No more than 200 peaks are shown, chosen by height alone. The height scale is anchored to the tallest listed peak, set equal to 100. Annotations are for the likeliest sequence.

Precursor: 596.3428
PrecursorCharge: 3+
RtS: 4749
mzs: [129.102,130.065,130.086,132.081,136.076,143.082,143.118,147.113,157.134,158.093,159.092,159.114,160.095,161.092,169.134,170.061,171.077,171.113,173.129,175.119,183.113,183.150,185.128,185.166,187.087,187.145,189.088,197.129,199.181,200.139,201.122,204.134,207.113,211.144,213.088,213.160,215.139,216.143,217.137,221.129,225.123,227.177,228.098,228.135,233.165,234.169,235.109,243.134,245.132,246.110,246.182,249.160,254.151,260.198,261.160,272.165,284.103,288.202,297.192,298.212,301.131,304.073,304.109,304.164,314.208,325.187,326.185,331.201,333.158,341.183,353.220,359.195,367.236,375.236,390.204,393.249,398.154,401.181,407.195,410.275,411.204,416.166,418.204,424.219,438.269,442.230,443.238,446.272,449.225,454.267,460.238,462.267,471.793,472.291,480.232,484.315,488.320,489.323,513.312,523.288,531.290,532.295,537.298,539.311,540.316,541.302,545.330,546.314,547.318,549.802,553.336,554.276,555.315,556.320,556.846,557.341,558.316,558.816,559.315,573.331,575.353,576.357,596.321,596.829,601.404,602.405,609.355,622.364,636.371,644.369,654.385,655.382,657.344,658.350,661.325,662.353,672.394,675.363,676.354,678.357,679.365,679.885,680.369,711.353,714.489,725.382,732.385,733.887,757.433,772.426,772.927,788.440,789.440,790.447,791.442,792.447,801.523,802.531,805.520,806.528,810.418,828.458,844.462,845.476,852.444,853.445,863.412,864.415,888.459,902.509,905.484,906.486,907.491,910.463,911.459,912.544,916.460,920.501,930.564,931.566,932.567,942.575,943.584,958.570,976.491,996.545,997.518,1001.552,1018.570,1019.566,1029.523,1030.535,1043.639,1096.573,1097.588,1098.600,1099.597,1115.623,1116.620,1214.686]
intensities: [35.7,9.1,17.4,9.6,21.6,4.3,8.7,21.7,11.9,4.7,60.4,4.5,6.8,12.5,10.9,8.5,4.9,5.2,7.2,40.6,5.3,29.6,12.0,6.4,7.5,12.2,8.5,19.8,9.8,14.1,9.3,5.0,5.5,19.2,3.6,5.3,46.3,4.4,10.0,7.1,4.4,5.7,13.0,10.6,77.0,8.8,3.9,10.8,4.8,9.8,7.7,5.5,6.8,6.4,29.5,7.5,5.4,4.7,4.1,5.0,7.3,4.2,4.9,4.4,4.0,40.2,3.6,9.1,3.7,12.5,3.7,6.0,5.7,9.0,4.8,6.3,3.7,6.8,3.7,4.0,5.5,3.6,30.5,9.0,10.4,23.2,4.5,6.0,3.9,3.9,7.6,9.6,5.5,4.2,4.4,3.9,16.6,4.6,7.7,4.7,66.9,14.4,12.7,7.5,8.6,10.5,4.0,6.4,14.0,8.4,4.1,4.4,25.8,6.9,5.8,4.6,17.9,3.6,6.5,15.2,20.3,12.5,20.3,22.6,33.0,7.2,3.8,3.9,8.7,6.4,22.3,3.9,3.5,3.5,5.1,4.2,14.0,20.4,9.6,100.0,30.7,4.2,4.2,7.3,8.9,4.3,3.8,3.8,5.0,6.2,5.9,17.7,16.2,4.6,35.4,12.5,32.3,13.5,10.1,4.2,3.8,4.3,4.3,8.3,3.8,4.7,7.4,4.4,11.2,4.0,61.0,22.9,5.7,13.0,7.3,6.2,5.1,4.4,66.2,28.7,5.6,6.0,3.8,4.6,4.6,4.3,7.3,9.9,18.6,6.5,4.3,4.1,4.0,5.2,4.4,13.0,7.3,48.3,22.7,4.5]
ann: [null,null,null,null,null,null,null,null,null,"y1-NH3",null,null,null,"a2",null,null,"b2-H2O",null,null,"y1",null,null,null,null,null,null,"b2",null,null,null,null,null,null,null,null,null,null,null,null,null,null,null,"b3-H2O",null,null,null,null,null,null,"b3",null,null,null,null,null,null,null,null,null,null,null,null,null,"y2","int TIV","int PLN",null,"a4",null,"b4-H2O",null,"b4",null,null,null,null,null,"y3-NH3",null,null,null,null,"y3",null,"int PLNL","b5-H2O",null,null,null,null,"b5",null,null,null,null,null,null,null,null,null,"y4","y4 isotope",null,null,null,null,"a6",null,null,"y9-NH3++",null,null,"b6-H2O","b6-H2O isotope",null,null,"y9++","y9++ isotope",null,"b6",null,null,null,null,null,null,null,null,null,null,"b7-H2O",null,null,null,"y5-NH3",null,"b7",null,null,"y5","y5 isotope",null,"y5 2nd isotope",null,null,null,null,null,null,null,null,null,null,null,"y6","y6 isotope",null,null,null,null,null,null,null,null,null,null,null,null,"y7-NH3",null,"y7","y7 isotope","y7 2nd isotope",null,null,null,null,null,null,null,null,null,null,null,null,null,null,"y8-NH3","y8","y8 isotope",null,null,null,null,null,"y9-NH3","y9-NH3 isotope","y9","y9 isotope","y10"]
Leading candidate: TSGLTIVPLNLFINER
Conf.: 99%
Other candidates: nothing close
Mods: none | Molecular formula: C81H135N21O24 | Calculated monoisotopic mass: 1785.9989 Da | Precursor error: +4.3 ppm | Bond coverage: 14 of 15 | Measured neutral mass: 1786.007 Da | Order not shown by the fragments: T1-S2

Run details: The sample analysed here came from Maribacter sp. MAR_2009_72. Sample conditions: strain: MAR_2009_72 (DSM 29384); material: cells; medium: HaHa_100V with 0.3 g/L casamino acids; treatment: galactose; dose: 2 g/L; time: harvest at OD600 0.25. Protease for the digest: trypsin. Acquisition details: instrument Q Exactive HF, fragmentation HCD.